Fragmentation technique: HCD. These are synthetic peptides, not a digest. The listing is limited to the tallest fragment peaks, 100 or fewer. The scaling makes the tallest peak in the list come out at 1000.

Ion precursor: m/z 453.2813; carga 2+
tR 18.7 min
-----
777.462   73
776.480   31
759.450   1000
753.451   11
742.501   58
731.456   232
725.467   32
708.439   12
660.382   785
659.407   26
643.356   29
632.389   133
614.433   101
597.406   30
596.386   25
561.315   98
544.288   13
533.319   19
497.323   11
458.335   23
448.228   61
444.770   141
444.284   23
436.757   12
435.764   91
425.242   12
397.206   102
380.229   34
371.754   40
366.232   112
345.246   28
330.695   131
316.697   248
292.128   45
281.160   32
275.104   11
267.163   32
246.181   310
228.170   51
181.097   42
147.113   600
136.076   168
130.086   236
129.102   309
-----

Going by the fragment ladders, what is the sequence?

Precursor: m/z 453.2813; charge: 2+; neutral mass: 904.548 Da.

y ions, from the C-terminus, starting at water plus a proton (19.018):
y1 147.113: +128.095 = K
y2 246.181: +99.068 = V
y3 345.246: +99.065 = V
y4 458.335: +113.089 = L/I
y5 614.433: +156.098 = R
From the end of the y ladder to the whole peptide (MH+): 291.12 = a mass that would fit Q + Y

The b ions, taken from the N-terminus, build up from a proton (1.007):
b2 292.128: +291.121 = a mass that would fit Q + Y
b3 448.228: +156.100 = R
b4 561.315: +113.087 = L/I
b5 660.382: +99.067 = V
b6 759.450: +99.068 = V
Delta (MH+ - H2O - last b): 128.09 = K

The steps fix [291.121]RLVVK, where a mass stands for residues that they leave open. Each L may be isoleucine.

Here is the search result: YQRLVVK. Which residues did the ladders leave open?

YQ accounts for the 291.121 gap (calc. 291.122).
Whole peptide: calculated 904.549 Da, measured 904.548.

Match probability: 99%
Assignments:
129.102 y1-H2O
130.086 y1-NH3
136.076 imm. Y
147.113 y1
228.170 y2-H2O
246.181 y2
275.104 b2-NH3
281.160 b4++
292.128 b2
330.695 b5++
345.246 y3
371.754 y6++
380.229 b6++
444.770 parent-NH3++
448.228 b3
458.335 y4
497.323 int. QRLV
533.319 a4
544.288 b4-NH3
561.315 b4
597.406 y5-NH3
614.433 y5
632.389 a5
643.356 b5-NH3
660.382 b5
725.467 y6-NH3
731.456 a6
759.450 b6